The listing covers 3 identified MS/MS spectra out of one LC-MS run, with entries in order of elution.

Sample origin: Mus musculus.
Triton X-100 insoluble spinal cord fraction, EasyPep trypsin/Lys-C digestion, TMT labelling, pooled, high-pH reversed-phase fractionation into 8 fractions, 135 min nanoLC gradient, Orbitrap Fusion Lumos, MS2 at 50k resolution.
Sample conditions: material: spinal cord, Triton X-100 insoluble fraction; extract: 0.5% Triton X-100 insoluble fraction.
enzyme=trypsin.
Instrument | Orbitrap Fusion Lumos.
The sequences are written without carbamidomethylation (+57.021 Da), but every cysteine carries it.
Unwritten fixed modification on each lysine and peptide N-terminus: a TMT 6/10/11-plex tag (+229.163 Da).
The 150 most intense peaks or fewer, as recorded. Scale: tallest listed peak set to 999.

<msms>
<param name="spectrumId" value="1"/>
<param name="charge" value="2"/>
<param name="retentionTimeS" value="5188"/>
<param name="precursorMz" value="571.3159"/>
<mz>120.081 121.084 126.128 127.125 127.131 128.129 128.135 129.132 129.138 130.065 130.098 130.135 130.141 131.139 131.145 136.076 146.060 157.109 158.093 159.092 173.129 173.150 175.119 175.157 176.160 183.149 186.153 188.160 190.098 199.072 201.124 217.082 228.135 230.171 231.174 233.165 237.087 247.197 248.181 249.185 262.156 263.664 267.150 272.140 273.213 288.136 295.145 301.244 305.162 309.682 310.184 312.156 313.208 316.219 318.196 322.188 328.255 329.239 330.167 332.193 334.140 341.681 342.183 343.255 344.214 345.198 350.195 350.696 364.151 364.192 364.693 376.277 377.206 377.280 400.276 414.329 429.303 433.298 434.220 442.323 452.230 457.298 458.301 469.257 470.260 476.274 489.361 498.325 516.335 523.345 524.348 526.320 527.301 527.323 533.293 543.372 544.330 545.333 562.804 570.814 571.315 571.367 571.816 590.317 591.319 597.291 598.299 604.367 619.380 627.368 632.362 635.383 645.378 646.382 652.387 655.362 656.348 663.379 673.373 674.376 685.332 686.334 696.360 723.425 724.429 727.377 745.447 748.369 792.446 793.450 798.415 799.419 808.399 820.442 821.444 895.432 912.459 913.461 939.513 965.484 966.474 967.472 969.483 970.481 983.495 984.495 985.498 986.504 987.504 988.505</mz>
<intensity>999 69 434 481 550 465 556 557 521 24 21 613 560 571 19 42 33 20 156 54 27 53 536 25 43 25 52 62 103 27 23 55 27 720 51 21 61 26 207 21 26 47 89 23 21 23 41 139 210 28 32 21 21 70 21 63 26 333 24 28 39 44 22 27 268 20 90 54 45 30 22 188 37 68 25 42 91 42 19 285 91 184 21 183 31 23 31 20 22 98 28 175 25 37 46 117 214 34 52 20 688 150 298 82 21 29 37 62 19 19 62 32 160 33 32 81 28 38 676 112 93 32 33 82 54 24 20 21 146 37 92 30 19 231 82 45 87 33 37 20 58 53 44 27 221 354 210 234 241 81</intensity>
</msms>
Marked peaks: 120.081 = immonium F, 230.171 = whole tag, 571.315 = prec^2, 673.373 = b4, 130.135 = reporter ion, 131.139 = reporter ion, 130.141 = reporter ion, 129.132 = reporter ion, 128.135 = reporter ion, 127.131 = reporter ion, 175.119 = y1, 129.138 = reporter ion, 127.125 = reporter ion, 128.129 = reporter ion, 126.128 = reporter ion, 571.816 = prec^2 iso1, 344.214 = b1, 820.442 = b5, 544.330 = b3, 305.162 = y2-17, 457.298 = b2, 469.257 = y3, 526.320 = b3-18, 645.378 = a4, 158.093 = y1-17, 792.446 = a5, 674.376 = b4 iso1, 685.332 = y5, 798.415 = y6, 429.303 = a2, 452.230 = y3-17, 267.150 = int. FF-28, 821.444 = b5 iso1, 655.362 = b4-18, 316.219 = a1, 121.084 = immonium F iso1, 322.188 = y2, 217.082 = int. SE, 562.804 = prec-17^2, 231.174 = whole tag iso1, 364.151 = int. SEF, 295.145 = int. FF, 527.323 = b3-18 iso1, 598.299 = y4, 793.450 = a5 iso1, 545.333 = b3 iso1, 646.382 = a4 iso1, 686.334 = y5 iso1, 470.260 = y3 iso1, 799.419 = y6 iso1, 656.348 = b4-17, 199.072 = int. SE-18, 173.129 = int. LS-28, 527.301 = b3-17, 330.167 = int. LSE, 201.124 = int. LS, 516.335 = a3, 458.301 = b2 iso1, 312.156 = int. LSE-18, 157.109 = y1-18, 131.145 = reporter ion
Possible identities:
1. NLSEFFR - very high
PTMs: only the fixed ones | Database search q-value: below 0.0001 | Measured neutral mass: 1140.617 Da

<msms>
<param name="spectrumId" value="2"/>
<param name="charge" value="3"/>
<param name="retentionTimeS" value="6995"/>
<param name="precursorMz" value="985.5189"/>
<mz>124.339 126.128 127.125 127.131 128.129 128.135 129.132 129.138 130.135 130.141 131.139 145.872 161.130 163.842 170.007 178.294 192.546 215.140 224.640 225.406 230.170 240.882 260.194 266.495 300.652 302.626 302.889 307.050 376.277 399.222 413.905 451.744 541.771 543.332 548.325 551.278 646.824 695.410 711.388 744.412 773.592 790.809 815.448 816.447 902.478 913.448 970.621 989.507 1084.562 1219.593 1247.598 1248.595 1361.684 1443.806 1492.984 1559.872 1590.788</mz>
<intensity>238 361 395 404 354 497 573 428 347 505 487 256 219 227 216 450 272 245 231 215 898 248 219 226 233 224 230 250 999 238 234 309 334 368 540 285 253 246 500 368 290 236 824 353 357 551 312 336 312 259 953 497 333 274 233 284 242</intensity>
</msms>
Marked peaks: 376.277 = y1, 1247.598 = b10, 230.170 = whole tag, 815.448 = b6, 129.132 = reporter ion, 913.448 = y6, 548.325 = y3, 130.141 = reporter ion, 711.388 = y4, 128.135 = reporter ion, 1248.595 = b10 iso1, 131.139 = reporter ion, 129.138 = reporter ion, 127.131 = reporter ion, 127.125 = reporter ion, 744.412 = b5, 543.332 = b3, 126.128 = reporter ion, 902.478 = b7, 128.129 = reporter ion, 816.447 = b6 iso1, 130.135 = reporter ion, 989.507 = b8, 399.222 = int. VAEV
Possible identities:
1. LAENSASSEELLVAEVGISDYGDK - high
PTMs: only the fixed ones | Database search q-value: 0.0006 | Measured neutral mass: 2953.535 Da

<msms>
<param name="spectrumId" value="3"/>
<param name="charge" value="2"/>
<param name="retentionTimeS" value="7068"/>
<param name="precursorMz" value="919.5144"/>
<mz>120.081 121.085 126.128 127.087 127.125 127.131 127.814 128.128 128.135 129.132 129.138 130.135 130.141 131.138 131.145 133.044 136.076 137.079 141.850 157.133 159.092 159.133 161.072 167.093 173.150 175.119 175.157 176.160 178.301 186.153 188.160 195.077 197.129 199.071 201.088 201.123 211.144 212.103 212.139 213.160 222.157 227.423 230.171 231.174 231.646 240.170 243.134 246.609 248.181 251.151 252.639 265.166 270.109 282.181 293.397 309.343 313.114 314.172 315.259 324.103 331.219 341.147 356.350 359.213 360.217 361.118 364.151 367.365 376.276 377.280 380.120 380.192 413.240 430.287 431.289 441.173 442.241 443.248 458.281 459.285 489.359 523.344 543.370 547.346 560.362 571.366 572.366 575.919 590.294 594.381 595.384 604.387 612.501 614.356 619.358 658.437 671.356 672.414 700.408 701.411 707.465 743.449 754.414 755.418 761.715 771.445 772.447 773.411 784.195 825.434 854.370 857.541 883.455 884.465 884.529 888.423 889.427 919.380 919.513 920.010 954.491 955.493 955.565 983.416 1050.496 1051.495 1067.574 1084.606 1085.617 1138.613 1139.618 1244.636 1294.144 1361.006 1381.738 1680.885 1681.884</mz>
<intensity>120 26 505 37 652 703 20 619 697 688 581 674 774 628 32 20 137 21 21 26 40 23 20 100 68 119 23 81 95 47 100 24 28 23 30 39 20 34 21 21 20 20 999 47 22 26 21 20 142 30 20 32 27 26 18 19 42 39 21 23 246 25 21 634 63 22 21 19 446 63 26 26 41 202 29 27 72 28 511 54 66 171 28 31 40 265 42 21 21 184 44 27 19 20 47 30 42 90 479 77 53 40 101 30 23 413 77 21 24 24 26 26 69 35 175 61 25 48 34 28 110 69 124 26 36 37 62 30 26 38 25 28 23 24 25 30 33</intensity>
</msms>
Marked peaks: 230.171 = whole tag, 130.141 = reporter ion, 127.131 = reporter ion, 128.135 = reporter ion, 129.132 = reporter ion, 130.135 = reporter ion, 127.125 = reporter ion, 359.213 = b1, 131.138 = reporter ion, 128.128 = reporter ion, 129.138 = reporter ion, 458.281 = b2, 126.128 = reporter ion, 700.408 = b4, 376.276 = y1, 771.445 = b5, 571.366 = b3, 331.219 = a1, 430.287 = a2, 594.381 = y3, 884.529 = b6, 523.344 = y2, 955.565 = b7, 120.081 = immonium F, 954.491 = y6, 754.414 = y4, 672.414 = a4, 701.411 = b4 iso1, 772.447 = b5 iso1, 883.455 = y5, 955.493 = y6 iso1, 360.217 = b1 iso1, 377.280 = y1 iso1, 1067.574 = y7, 459.285 = b2 iso1, 231.174 = whole tag iso1, 595.384 = y3 iso1, 572.366 = b3 iso1, 413.240 = int. VIEA, 743.449 = a5, 314.172 = int. IEA, 1138.613 = y8, 884.465 = y5 iso1, 919.513 = prec^2, 131.145 = reporter ion, 1084.606 = b8, 755.418 = y4 iso1, 201.088 = int. EA, 431.289 = a2 iso1, 920.010 = prec^2 iso1, 1244.636 = b9, 543.370 = a3, 121.085 = immonium F iso1, 1085.617 = b8 iso1, 1139.618 = y8 iso1, 361.118 = int. AEC, 243.134 = int. IE, 213.160 = int. VI, 133.044 = immonium C(cam)
Possible identities:
1. EVIEAIAECAFK - very high
PTMs: only the fixed ones | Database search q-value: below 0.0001 | Measured neutral mass: 1837.014 Da